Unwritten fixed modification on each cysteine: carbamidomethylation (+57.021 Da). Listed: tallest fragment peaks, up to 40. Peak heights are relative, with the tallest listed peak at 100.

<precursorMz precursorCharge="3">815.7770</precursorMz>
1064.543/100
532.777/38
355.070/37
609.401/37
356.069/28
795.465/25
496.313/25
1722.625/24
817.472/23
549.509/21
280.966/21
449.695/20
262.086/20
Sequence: LVPVSLVIADINM[+15.9949]PGMDGITFVK
Confidence in the match: 60%
Neutral mass: 2444.309 Da
Fragment annotation: 1064.543 [y10] | 532.777 [y10++] | 496.313 [b5] | 609.401 [b6] | 262.086 [int. NM[+15.9949]]

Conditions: The sample comes from Myxococcus xanthus DK 1622. The sample: strain: DK1622 background; material: cells. Protein digestion was performed with trypsin. Fragmentation: HCD; instrument: Orbitrap Exploris 480.